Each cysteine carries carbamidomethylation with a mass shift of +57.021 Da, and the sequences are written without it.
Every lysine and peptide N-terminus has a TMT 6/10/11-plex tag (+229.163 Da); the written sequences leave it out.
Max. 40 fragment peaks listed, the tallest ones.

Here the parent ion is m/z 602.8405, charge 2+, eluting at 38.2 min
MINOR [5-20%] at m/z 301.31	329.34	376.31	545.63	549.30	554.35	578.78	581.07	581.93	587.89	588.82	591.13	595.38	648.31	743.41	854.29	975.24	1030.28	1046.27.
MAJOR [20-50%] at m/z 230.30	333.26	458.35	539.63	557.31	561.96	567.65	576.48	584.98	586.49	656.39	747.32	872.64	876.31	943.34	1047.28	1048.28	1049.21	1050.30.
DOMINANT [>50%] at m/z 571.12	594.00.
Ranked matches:
1) VEVVSEASR: firm
Mods: only the fixed ones | Formula: C48[13C]4H90N13[15N]O18 | Calculated mass: 1203.6662 Da | Source protein: Oxysterol-binding protein-related protein 1 (OSBPL1A, Q9BXW6) | Protein's organism: Homo sapiens | Observed mass: 1203.666 Da | Order not fixed by the main ion series: S8-R9
Fragment assignments: 333.26 = y3 +ASR; 549.30 = y5 +SE; 648.31 = y6 +V; 747.32 = y7 +V; 876.31 = y8 +E; 329.34 = b1 +V; 458.35 = b2 +E; 557.31 = b3 +V; 656.39 = b4 +V; 743.41 = b5 +S; 872.64 = b6 +E; 943.34 = b7 +A; 301.31 = a1; 594.00 = prec-H2O++

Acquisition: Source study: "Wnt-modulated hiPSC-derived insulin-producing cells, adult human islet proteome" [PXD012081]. Taxonomy: Homo sapiens. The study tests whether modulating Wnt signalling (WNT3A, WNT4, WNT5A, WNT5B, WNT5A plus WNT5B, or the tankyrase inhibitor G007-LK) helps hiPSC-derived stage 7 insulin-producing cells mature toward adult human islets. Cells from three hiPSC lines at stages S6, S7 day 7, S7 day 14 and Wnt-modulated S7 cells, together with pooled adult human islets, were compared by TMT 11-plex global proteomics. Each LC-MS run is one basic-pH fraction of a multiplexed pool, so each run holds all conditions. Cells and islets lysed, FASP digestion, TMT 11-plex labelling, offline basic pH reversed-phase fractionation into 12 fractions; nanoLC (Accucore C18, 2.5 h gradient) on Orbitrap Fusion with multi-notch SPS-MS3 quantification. Protease for the digest: trypsin. Precursors were fragmented using CID; instrument: Orbitrap Fusion. Fragment m/z values are accurate only to about 0.5.